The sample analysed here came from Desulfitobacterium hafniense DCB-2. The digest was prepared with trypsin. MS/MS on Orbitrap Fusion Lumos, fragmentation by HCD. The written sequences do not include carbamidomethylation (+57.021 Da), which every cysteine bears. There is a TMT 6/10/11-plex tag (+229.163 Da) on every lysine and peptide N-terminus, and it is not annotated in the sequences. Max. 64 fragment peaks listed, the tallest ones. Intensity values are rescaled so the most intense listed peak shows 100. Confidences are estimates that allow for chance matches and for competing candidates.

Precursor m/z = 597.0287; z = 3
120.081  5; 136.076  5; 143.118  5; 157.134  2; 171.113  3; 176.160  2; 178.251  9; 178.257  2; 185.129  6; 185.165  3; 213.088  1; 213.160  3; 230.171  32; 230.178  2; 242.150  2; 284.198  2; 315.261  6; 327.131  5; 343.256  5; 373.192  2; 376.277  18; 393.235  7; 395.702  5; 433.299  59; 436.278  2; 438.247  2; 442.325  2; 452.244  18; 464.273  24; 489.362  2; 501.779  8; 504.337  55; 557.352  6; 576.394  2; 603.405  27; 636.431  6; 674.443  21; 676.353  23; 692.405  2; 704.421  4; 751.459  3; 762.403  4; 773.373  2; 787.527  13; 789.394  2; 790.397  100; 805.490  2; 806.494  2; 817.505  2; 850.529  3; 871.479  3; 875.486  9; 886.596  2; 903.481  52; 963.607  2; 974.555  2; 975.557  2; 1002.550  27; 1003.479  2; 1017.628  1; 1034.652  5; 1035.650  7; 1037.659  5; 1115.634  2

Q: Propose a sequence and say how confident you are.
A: YAPDNLVIAVAGK, very high, 99%

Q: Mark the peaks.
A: 136.076 (immonium Y) | 143.118 (internal AV-CO) | 157.134 (internal IA-CO) | 171.113 (internal AV) | 185.129 (internal IA) | 185.165 (internal LV-CO) | 213.088 (internal PD) | 213.160 (internal LV) | 230.171 (cleaved tag) | 242.150 (internal AVA) | 284.198 (internal VIA) | 327.131 (internal PDN) | 376.277 (y1) | 393.235 (b1) | 433.299 (y2) | 436.278 (a2) | 464.273 (b2) | 504.337 (y3) | 603.405 (y4) | 674.443 (y5) | 676.353 (b4) | 762.403 (a5) | 773.373 (b5-NH3) | 787.527 (y6) | 790.397 (b5) | 875.486 (a6) | 886.596 (y7) | 903.481 (b6) | 974.555 (a7) | 975.557 (a7 iso1) | 1002.550 (b7) | 1115.634 (b8)

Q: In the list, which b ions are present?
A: b1, b2, b4, b5, b6, b7 and b8.

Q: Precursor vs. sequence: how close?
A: The calculated m/z equals 597.0256; accordingly, the error equals +5.1 ppm.

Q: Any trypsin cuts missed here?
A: There are none.